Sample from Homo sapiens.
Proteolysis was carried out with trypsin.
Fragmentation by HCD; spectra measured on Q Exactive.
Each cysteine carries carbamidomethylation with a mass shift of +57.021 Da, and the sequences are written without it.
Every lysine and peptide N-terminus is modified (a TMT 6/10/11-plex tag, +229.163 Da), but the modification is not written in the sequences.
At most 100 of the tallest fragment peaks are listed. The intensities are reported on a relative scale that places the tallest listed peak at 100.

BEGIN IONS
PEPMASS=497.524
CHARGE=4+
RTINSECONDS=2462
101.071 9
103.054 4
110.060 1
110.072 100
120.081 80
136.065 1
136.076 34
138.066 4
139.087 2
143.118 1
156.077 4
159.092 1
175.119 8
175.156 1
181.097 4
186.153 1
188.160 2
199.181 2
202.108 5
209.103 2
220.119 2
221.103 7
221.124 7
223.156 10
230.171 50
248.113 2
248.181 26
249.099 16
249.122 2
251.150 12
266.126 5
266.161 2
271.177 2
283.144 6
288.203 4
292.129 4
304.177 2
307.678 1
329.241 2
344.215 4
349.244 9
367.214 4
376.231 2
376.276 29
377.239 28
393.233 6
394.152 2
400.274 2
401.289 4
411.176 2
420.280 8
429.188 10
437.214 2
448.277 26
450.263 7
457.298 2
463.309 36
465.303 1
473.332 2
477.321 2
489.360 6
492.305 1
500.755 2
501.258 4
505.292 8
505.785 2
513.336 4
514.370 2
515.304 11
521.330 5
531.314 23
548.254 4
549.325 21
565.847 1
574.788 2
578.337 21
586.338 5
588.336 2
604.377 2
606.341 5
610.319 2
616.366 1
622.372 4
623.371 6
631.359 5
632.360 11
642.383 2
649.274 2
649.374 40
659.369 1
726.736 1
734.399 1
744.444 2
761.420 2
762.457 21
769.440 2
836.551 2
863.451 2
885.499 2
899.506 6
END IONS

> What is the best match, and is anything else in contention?
FATTFYQHLADSK
Reliability: 99%

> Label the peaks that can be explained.
| m/z | ion |
|---|---|
| 376.276 | y1 |
| 463.309 | y2 |
| 578.337 | y3 |
| 649.374 | y4 |
| 762.457 | y5 |
| 450.263 | y6 2+ |
| 377.239 | b1 |
| 448.277 | b2 |
| 549.325 | b3 |
| 223.156 | y2-H2O 2+ |
| 631.359 | y4-H2O |
| 744.444 | y5-H2O |
| 531.314 | b3-H2O |
| 632.360 | b4-H2O |
| 349.244 | a1 |
| 420.280 | a2 |
| 521.330 | a3 |
| 249.122 | internal TF |
| 251.150 | internal HL |
| 266.126 | internal QH |
| 292.129 | internal YQ |
| 429.188 | internal YQH |
| 437.214 | internal HLAD |
| 101.071 | imm. Q |
| 110.072 | imm. H |
| 120.081 | imm. F |
| 136.076 | imm. Y |
| 230.171 | tag ion |